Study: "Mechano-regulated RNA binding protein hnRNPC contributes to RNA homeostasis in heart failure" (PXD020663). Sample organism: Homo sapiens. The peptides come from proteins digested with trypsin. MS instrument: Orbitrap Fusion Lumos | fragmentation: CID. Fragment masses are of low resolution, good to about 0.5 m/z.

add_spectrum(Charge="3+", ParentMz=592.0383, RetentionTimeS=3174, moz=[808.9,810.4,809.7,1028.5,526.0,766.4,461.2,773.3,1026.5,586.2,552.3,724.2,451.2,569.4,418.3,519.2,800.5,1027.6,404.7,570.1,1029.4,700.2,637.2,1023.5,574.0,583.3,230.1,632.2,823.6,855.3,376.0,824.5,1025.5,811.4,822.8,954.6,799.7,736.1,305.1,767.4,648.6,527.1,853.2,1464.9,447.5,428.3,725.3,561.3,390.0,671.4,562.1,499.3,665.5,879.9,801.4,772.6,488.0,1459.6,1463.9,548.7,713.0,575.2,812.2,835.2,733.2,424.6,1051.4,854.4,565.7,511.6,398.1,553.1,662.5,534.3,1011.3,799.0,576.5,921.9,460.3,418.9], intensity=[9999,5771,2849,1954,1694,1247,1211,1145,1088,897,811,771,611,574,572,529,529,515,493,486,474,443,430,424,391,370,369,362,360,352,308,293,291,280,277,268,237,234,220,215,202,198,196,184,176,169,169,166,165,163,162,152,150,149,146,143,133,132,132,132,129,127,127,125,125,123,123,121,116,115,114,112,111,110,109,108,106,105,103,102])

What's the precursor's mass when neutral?
Computed: 1773.093 Da. Method: (m/z − 1.00728) × 3.

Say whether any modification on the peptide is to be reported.
Yes, it carries a TMTpro tag on the N-terminus, a TMTpro tag on K2 and a TMTpro tag on K7.

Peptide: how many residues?
The peptide has 7 residues.

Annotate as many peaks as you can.
451.2 [y1 +K[TMTpro]] | 637.2 [y2 +W] | 724.2 [y3 +S] | 700.2 [y6++ +K[TMTpro]LE] | 376.0 [b1 +[TMTpro]-A] | 404.7 [b2++ +K[TMTpro]] | 526.0 [b4++ +LE] | 569.4 [b5++ +S] | 418.3 [y4-H2O++] | 586.2 [precursor-H2O+++] | 725.3 [y3 isotope]

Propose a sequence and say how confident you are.
[TMTpro]-AK[TMTpro]LESWK[TMTpro] 0.95

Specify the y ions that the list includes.
y1, y2, y3 and y6.

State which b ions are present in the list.
b1, b2, b4 and b5.

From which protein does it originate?
Dystrophin (DMD, P11532), residues 2601 to 2607.

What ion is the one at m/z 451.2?
For m/z 451.2, the assignment is y1: the last residue (K), charge 1+.